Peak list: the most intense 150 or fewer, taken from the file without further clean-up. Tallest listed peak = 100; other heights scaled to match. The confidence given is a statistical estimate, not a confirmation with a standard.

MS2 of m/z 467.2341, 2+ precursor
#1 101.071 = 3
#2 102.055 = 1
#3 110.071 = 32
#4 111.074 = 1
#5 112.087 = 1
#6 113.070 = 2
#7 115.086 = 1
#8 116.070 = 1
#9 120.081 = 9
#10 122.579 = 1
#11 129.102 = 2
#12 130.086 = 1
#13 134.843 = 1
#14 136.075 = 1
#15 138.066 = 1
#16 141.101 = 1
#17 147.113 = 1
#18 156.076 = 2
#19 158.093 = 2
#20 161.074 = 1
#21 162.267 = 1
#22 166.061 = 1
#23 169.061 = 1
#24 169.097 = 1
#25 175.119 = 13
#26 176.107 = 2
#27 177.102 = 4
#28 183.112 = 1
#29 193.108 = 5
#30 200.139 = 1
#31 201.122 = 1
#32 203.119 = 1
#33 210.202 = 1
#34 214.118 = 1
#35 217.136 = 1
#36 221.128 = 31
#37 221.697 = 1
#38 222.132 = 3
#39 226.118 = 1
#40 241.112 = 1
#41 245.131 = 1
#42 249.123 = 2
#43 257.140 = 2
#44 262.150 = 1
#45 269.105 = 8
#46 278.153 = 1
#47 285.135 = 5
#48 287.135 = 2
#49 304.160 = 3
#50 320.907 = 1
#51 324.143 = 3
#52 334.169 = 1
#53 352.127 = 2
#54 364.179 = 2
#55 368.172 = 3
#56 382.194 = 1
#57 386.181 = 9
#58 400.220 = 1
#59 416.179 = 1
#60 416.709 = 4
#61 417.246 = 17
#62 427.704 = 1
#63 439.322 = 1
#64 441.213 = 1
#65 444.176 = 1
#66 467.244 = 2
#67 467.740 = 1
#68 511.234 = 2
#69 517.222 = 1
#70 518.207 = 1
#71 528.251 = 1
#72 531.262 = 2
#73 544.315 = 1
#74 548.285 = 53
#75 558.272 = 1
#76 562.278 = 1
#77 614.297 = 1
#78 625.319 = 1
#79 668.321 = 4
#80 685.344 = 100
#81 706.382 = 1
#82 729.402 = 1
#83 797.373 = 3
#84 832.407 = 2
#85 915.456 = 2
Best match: TFHMLER - very high
Molecular formula: C41H64N12O11S | Calculated mass: 932.4538 Da | Mass error: -0.2 ppm | Share of listed intensity explained: 82% | Bond coverage: 6 of 6 | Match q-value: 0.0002 | Order not shown by the fragments: none
Marked peaks: 102.055 = immonium E | 110.071 = immonium H | 111.074 = immonium H M+1 | 112.087 = immonium R-NH3 | 120.081 = immonium F | 158.093 = y1-NH3 | 175.119 = y1 | 217.136 = internal ML-CO | 221.128 = a2 | 222.132 = a2 M+1 | 241.112 = internal HM-CO | 245.131 = internal ML | 249.123 = b2 | 257.140 = internal FH-CO | 269.105 = internal HM | 285.135 = internal FH | 287.135 = y2-NH3 | 304.160 = y2 | 334.169 = y5-H2O++ | 368.172 = b3-H2O | 386.181 = b3 | 400.220 = y3-NH3 | 416.709 = y6++ | 417.246 = y3 | 511.234 = internal HMLE | 517.222 = b4 | 531.262 = y4-NH3 | 548.285 = y4 | 668.321 = y5-NH3 | 685.344 = y5 | 832.407 = y6

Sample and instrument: Experimental condition: material: cells. The digestion used trypsin. Mass spectrometer: Orbitrap Fusion Lumos.